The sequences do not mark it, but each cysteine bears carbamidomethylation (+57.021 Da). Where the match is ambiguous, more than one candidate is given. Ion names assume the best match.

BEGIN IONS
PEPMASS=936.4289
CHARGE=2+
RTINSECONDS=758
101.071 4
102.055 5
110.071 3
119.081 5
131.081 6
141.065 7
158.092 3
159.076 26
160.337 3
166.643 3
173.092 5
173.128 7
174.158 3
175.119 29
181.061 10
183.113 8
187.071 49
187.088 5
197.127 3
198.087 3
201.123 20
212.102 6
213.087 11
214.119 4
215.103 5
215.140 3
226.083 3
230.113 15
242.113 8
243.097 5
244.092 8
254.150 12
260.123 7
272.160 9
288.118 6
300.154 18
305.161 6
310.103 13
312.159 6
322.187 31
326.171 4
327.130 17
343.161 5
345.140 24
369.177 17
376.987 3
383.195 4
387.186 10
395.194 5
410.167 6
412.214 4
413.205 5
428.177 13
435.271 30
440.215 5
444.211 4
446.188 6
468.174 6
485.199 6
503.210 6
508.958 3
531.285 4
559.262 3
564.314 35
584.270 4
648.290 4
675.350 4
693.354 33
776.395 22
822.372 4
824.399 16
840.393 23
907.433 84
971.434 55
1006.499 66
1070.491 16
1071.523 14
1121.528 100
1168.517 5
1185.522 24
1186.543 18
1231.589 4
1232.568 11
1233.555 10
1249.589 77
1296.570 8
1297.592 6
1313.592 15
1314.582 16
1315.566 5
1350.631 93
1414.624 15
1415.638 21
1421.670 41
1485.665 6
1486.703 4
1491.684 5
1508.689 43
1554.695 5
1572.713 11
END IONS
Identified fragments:
y1: 175.119
y2: 322.187
y3: 435.271
y4: 564.314
y5: 693.354
y6: 840.393
y7: 971.434
y8: 1070.491
y9: 1185.522
y10: 1313.592
y11: 1414.624
y12: 1485.665
y13: 1572.713
b2: 187.071
b3: 300.154
b4: 387.186
b6: 559.262
y1-NH3: 158.092
y2-NH3: 305.161
y5-H2O: 675.350
y6-CH4SO: 776.395
y6-H2O: 822.372
y7-CH4SO: 907.433
y8-CH4SO: 1006.499
y9-CH4SO: 1121.528
y9-NH3: 1168.517
y9-H2O++: 584.270
y10-CH4SO: 1249.589
y10-NH3: 1296.570
y10-H2O++: 648.290
y11-CH4SO: 1350.631
y12-CH4SO: 1421.670
y13-H2O: 1554.695
b4-H2O: 369.177
b5-H2O: 440.215
a2: 159.076
a3: 272.160
int. SAT-H2O: 242.113
int. SAT: 260.123
int. TQD-H2O: 327.130
int. QDV: 343.161
int. TQD: 345.140
int. TQDV: 444.211
immonium Q: 101.071
immonium E: 102.055
y11 isotope: 1415.638
Plausible peptides:
1. GEISATQDVMM(+15.99)EEIFR [0.55]
2. GEISATQDVM(+15.99)MEEIFR [0.45]
The fragments leave the site open.

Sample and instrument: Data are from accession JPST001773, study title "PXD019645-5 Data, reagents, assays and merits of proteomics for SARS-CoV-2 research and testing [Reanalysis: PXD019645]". Proteins were digested with trypsin. Spectra from Orbitrap Fusion Lumos.